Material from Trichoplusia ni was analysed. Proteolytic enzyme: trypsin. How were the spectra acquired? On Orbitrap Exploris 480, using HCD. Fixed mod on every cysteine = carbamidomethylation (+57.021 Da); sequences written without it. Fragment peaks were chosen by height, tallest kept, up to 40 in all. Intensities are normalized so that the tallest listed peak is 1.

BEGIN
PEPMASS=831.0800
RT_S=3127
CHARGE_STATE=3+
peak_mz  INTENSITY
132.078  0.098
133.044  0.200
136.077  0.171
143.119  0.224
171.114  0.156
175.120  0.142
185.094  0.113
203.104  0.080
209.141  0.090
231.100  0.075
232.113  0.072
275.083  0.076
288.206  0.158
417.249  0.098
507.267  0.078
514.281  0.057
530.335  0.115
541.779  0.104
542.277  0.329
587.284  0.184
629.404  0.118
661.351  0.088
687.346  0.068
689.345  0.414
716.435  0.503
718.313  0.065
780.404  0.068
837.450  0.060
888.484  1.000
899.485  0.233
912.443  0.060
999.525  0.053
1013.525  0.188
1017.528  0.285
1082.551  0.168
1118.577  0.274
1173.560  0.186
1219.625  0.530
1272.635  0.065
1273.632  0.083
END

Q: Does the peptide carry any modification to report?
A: Yes, the peptide has deamidation on N16.

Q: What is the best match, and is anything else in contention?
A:
#1 AVYAHFPINCVTTEGN[+0.9840]SVIEIR (firm, 98%)

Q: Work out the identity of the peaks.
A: y1 175.120, y2 288.206, y3 417.249, y4 530.335, y5 629.404, y6 716.435, y8 888.484, y9 1017.528, y10 1118.577, y11 1219.625, b2 171.114, b5 542.277, b6 689.345, b8 899.485, b9 1013.525, b9++ 507.267, b10 1173.560, b10++ 587.284, b11 1272.635, b12++ 687.346, y9-H2O 999.525, a2 143.119, a5 514.281, a6 661.351, int TT-H2O 185.094, int TT 203.104, int TE 231.100, int NC 275.083, immonium C(cam) 133.044, immonium Y 136.077, b11 isotope 1273.632